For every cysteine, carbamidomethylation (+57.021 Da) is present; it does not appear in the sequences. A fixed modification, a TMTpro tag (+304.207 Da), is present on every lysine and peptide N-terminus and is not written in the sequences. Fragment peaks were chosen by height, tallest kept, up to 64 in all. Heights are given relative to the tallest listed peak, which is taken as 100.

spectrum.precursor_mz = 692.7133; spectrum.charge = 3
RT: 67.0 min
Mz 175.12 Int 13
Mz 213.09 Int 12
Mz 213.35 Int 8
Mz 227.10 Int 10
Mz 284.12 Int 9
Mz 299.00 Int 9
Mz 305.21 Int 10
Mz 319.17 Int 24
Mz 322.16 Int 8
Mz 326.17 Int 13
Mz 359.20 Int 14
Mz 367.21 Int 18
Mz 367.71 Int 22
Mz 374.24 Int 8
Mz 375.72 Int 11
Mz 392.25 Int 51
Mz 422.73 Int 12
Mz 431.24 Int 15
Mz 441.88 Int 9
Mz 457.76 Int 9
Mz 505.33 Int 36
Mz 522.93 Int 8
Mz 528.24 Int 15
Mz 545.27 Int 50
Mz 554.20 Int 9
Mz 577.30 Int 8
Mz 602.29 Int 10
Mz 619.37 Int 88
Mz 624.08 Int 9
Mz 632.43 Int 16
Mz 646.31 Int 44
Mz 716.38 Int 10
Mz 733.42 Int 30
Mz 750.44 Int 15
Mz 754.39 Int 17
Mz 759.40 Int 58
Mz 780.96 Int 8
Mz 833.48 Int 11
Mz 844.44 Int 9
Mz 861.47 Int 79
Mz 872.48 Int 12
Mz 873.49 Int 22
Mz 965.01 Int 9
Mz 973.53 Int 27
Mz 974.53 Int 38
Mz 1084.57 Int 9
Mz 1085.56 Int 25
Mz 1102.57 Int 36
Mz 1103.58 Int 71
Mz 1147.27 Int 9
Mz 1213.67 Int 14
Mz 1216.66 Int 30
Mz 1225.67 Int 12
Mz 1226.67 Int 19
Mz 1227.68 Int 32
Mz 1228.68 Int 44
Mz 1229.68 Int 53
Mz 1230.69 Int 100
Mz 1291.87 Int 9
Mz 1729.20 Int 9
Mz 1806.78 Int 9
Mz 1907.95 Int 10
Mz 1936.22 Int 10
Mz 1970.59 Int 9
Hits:
- SLNNQIETLLTPEGSR 0.99
Modifications: only the fixed ones | Calculated mass: 2075.1183 Da | Error: -0.1 ppm | Bond coverage: 13 of 15 | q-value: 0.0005 | Protein's organism: Homo sapiens | Order not fixed by the main ion series: P12-E13, G14-S15
Identified fragments: b3 = 619.37, b5 = 861.47, y7 = 759.40, b1 = 392.25, y5 = 545.27, y6 = 646.31, y10 = 1102.57, b2 = 505.33, b4 = 733.42, y9 = 973.53, y3 = 319.17, y5-NH3 = 528.24, y1 = 175.12, y8 = 872.48, a5 = 833.48, b4-NH3 = 716.38, tag ion = 305.21, internal PE = 227.10, b5-NH3 = 844.44, y10-H2O = 1084.57, internal PEG = 284.12

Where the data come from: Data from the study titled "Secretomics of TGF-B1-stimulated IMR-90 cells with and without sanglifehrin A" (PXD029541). In terms of species, the sample is from Homo sapiens. The study asks whether the natural product sanglifehrin A, which targets the collagen chaperone cyclophilin B, reduces collagen secretion by activated myofibroblasts. The secreted proteins of TGF-beta1-stimulated IMR-90 lung fibroblasts, with and without sanglifehrin A, were profiled by TMT-labelled quantitative proteomics. Each run holds a fraction of one multiplexed pool. Recorded for this sample: strain: IMR-90; material: lung fibroblast culture supernatant (secretome); method: TMT multiplexed, Orbitrap Fusion Lumos; extract: tryptic peptides. The protease here was trypsin.